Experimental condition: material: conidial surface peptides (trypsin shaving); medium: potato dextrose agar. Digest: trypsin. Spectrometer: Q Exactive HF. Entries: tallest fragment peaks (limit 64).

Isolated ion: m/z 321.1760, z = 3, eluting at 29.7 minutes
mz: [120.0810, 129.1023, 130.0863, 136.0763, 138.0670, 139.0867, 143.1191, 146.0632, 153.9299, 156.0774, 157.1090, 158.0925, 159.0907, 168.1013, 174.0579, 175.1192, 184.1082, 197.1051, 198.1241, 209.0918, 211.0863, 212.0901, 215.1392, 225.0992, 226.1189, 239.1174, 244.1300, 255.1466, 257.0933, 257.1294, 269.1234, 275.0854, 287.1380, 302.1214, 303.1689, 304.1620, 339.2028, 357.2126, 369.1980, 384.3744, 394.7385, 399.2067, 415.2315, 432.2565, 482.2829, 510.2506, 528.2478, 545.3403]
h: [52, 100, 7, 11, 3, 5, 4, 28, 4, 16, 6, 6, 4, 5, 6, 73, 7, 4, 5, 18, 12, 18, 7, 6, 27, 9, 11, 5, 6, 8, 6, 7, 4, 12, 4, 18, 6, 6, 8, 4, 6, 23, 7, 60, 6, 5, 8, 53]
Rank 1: [+42.0106]-MDKIKER
How sure: 99%
Molecular formula: C40H72N12O13S
Monoisotopic mass: 960.5063 Da
Error: -0.1 ppm
Cleavages seen: 5 of 6
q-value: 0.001
What each peak is:
175.1192,y1
432.2565,y3
545.3403,y4
146.0632,a1
304.1620,y2
209.0918,b3 2+
415.2315,y3-NH3
357.2126,internal DKI
394.7385,y6 2+
174.0579,b1
157.1090,y1-H2O
158.0925,y1-NH3
287.1380,y2-NH3